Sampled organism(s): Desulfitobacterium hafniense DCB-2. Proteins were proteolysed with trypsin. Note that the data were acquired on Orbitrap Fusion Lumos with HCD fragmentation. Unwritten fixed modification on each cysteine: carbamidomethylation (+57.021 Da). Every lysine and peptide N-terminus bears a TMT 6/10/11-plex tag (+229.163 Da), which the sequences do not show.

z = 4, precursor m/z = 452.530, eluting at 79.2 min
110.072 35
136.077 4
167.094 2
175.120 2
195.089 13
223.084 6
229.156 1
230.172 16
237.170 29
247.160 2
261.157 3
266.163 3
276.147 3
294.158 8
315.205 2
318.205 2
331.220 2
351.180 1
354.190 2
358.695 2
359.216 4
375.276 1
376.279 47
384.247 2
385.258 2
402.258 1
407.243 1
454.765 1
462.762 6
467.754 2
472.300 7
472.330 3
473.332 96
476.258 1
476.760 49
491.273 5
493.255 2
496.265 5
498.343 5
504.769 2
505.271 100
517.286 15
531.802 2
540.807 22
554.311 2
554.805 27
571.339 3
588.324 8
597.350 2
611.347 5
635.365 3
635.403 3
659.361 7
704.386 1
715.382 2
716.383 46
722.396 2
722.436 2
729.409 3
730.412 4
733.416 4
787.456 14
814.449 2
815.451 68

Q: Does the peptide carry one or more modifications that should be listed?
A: No, none.

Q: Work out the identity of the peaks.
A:
  110.072 imm H
  167.094 internal HG-28
  195.089 internal HG
  230.172 cleaved tag
  237.170 y2^2
  294.158 internal GVH
  331.220 b1
  351.180 internal GVHG
  376.279 y1
  384.247 b2-18
  402.258 b2
  407.243 internal HGVI
  467.754 b8-18^2
  473.332 y2
  476.760 b8^2
  496.265 b9-18^2
  505.271 b9^2
  517.286 b3
  554.805 b10^2
  588.324 b4
  611.347 b11^2
  659.361 b5
  716.383 b6
  787.456 a7
  815.451 b7

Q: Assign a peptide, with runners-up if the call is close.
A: TADAAGVHGVIIPK (prob. 99%)

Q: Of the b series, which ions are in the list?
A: b1, b2, b3, b4, b5, b6, b7, b8, b9, b10 and b11.

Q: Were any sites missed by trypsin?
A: It has none.